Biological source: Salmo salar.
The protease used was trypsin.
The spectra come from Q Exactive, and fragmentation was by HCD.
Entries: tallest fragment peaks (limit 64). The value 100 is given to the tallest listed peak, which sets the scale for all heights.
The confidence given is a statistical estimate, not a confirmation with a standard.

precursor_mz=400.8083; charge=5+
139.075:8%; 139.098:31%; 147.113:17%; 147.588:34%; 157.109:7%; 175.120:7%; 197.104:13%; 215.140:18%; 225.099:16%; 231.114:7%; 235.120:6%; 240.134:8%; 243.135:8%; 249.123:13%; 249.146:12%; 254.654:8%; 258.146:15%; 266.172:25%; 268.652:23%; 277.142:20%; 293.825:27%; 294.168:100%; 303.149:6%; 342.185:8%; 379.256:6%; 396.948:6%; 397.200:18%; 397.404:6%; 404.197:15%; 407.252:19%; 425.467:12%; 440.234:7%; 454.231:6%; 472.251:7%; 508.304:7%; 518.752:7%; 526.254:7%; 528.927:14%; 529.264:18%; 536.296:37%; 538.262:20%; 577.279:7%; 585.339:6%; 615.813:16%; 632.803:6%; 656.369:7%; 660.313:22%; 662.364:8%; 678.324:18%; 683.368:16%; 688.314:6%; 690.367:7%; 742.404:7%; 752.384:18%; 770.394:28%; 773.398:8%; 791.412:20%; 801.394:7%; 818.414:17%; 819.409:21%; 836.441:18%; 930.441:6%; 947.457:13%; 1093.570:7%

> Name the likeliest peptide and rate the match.
RHLEFSHEQYRELQK, probability 99%

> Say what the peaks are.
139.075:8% [b2-NH3^2]; 139.098:31% [none]; 147.113:17% [y1]; 147.588:34% [b2^2]; 157.109:7% [none]; 175.120:7% [none]; 197.104:13% [int(SH-CO)]; 215.140:18% [int(LE-CO)]; 225.099:16% [int(SH)]; 231.114:7% [none]; 235.120:6% [none]; 240.134:8% [none]; 243.135:8% [int(LE)]; 249.123:13% [none]; 249.146:12% [none]; 254.654:8% [none]; 258.146:15% [y2-NH3]; 266.172:25% [a2]; 268.652:23% [b4^2]; 277.142:20% [b2-NH3]; 293.825:27% [none]; 294.168:100% [b2]; 303.149:6% [none]; 342.185:8% [b5^2]; 379.256:6% [a3]; 396.948:6% [none]; 397.200:18% [none]; 397.404:6% [precursor-NH3^5]; 404.197:15% [none]; 407.252:19% [b3]; 425.467:12% [none]; 440.234:7% [none]; 454.231:6% [b7^2]; 472.251:7% [none]; 508.304:7% [a4]; 518.752:7% [b8^2]; 526.254:7% [none]; 528.927:14% [none]; 529.264:18% [none]; 536.296:37% [b4]; 538.262:20% [b12^3]; 577.279:7% [none]; 585.339:6% [none]; 615.813:16% [y9^2]; 632.803:6% [none]; 656.369:7% [y5-NH3]; 660.313:22% [none]; 662.364:8% [none]; 678.324:18% [none]; 683.368:16% [b5]; 688.314:6% [none]; 690.367:7% [none]; 742.404:7% [a6]; 752.384:18% [b6-H2O]; 770.394:28% [b6]; 773.398:8% [none]; 791.412:20% [none]; 801.394:7% [none]; 818.414:17% [none]; 819.409:21% [none]; 836.441:18% [none]; 930.441:6% [none]; 947.457:13% [none]; 1093.570:7% [y8]

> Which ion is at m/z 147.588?
m/z 147.588 is identified as b2^2, representing the first 2 residues (RH), charge 2+.

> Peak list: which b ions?
b2, b3, b4, b5, b6, b7, b8 and b12.